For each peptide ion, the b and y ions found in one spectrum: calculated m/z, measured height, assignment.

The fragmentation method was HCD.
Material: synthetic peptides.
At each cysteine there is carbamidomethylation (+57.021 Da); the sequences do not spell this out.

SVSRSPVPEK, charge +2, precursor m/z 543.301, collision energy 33
147.1128 [33] y1
276.1554 [13] y2
307.6665 [5] b6^2+
373.2082 [93] y3
405.7271 [1] b8^2+
406.7349 [4] y7^2+
430.2408 [2] b4
450.2509 [6] y8^2+
517.2729 [27] b5
614.3256 [6] b6
713.3940 [100] b7
899.4945 [3] y8
939.4894 [12] b9

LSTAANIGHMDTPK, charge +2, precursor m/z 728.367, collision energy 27
147.1128 [5] y1
201.1234 [13] b2
244.1656 [36] y2
302.1711 [5] b3
345.2133 [25] y3
373.2082 [10] b4
444.2453 [6] b5
460.2402 [9] y4
506.7477 [9] y9^2+
542.2662 [15] y10^2+
558.2882 [11] b6
577.7848 [30] y11^2+
591.2807 [12] y5
628.3086 [72] y12^2+
671.3723 [10] b7
671.8246 [50] y13^2+
785.3610 [100] y7
865.4526 [8] b9
898.4451 [34] y8
996.4931 [5] b10
1012.4880 [67] y9
1083.5251 [56] y10
1111.5200 [20] b11
1154.5623 [25] y11
1212.5677 [24] b12
1255.6100 [18] y12
1342.6420 [8] y13

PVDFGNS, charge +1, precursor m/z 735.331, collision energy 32
197.1284 [19] b2
220.0928 [8] y2
277.1143 [6] y3
312.1554 [100] b3
424.1827 [6] y4
459.2238 [15] b4
516.2453 [10] b5
630.2882 [8] b6